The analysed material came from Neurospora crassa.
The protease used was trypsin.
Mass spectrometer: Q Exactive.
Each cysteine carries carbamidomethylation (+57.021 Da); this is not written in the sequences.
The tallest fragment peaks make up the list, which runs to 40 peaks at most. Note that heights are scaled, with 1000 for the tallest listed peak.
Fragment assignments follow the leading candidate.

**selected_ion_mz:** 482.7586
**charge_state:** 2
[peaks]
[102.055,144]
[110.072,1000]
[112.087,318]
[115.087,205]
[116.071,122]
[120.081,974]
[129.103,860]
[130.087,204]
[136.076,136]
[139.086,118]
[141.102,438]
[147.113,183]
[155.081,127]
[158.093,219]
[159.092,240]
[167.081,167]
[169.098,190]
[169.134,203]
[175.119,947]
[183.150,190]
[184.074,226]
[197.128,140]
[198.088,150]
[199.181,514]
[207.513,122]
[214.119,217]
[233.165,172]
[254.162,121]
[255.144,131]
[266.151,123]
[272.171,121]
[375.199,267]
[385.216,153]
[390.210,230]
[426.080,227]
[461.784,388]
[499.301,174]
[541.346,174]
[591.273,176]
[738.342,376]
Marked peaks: 175.119 = y1 | 375.199 = y3 | 591.273 = y5 | 738.342 = y6 | 158.093 = y1-NH3 | 199.181 = a2 | 102.055 = immonium E | 112.087 = immonium R-NH3 | 120.081 = immonium F
Best match: LLFTDAER (confidence 99%)
Chemical formula: C43H69N11O14
Calculated monoisotopic mass: 963.5025 Da
Error: +0.1 ppm
Explained intensity: 35%
From protein: Eukaryotic translation initiation factor 3 subunit F (1A9.200, Q9P748)
Observed mass: 963.503 Da
Order not fixed by the main ion series: T4-D5, A6-E7